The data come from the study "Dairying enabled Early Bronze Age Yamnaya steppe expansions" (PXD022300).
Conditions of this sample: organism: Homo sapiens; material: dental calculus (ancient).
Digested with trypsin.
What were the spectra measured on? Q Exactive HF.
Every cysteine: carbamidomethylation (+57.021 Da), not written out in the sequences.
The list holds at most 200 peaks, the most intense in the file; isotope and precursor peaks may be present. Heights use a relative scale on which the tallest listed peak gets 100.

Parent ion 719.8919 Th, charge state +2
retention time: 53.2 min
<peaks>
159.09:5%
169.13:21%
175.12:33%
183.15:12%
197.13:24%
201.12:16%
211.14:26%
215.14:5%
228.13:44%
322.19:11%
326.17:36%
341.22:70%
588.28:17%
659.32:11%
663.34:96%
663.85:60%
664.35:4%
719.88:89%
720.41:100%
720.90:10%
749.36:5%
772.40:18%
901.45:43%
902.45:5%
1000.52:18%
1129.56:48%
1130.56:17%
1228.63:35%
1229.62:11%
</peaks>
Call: IPVEVELAHEFR
Match confidence: secure, 99%
Alternatives: none
Theoretical neutral mass: 1437.7616 Da
Error: +5.3 ppm
Bonds covered: 10 of 11
Neutral mass: 1437.769 Da
Residues the ladder does not order: H9-E10
Interpreted peaks: 169.13 [int. PV-28], 175.12 [y1], 183.15 [a2], 197.13 [int. PV], 211.14 [b2], 322.19 [y2], 326.17 [int. PVE], 588.28 [y4], 659.32 [y5], 663.34 [y11(2+)], 663.85 [y11(2+) 13C], 664.35 [y11(2+) 13C2], 719.88 [parent(2+)], 772.40 [y6], 901.45 [y7], 902.45 [y7 13C], 1000.52 [y8], 1129.56 [y9], 1130.56 [y9 13C], 1228.63 [y10], 1229.62 [y10 13C]